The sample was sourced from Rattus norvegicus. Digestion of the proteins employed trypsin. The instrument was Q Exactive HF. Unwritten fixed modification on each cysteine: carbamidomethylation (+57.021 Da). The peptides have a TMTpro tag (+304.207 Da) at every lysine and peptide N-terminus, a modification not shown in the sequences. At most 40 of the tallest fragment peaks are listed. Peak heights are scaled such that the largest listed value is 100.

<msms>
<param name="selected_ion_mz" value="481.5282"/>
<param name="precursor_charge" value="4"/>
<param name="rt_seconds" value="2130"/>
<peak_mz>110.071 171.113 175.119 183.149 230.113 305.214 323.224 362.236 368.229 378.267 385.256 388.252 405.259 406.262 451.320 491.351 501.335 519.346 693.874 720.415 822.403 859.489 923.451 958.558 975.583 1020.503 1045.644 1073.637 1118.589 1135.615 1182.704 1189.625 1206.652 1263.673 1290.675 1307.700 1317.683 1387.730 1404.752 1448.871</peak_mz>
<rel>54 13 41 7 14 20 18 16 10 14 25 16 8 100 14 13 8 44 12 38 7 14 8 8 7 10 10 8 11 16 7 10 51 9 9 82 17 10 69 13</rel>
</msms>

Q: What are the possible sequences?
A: {"TIPTACVRPTHPLR": "99%"}

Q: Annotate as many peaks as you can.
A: 110.071: immonium H, 175.119: y1, 305.214: cleaved tag, 368.229: y3-NH3, 378.267: a1, 385.256: y3, 406.262: b1, 491.351: a2, 501.335: b2-H2O, 519.346: b2, 693.874: y12-H2O^2+, 720.415: y6, 859.489: y7-NH3, 958.558: y8-NH3, 975.583: y8, 1118.589: y9-NH3, 1135.615: y9, 1189.625: y10-NH3, 1206.652: y10, 1290.675: y11-NH3, 1307.700: y11, 1387.730: y12-NH3, 1404.752: y12

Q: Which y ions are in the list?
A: y1, y3, y6, y8, y9, y10, y11 and y12.

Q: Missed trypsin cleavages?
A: It has none.